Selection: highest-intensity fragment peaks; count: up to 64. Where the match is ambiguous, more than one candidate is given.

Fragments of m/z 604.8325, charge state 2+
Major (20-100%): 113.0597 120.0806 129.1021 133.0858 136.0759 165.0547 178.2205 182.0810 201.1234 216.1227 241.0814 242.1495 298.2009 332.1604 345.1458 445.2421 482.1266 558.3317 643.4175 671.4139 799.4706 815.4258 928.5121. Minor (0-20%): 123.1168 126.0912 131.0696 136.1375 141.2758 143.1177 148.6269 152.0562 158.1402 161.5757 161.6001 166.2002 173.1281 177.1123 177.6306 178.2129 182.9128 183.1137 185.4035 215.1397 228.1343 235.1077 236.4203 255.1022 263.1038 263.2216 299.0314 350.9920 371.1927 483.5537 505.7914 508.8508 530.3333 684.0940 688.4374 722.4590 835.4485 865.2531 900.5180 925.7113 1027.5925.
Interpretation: LPYALLQEVY, 0.99
PTMs: none; Molecular formula: C59H89N11O16; Calculated mass: 1207.6489 Da; Intensity explained: 39%; Source protein: Nesprin-2 (SYNE2, Q8WXH0); Protein positions: 4701-4710; Organism: Homo sapiens; Measured neutral mass: 1207.650 Da; Order not shown by the fragments: L1-Y3
Matched peaks: y1 = 182.0810, y7 = 835.4485, b4 = 445.2421, b5 = 558.3317, b6 = 671.4139, b7 = 799.4706, b8 = 928.5121, b9 = 1027.5925, a5 = 530.3333, a6 = 643.4175, a8 = 900.5180, internal-PYA = 332.1604, internal-LQE = 371.1927, imm(Y) = 136.0759

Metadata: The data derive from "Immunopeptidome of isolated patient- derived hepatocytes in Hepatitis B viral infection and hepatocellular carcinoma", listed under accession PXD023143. Sample source (organism): Homo sapiens. The workflow contained no protease digestion step. Instrument used: Orbitrap Fusion Lumos. Fragmentation used: HCD.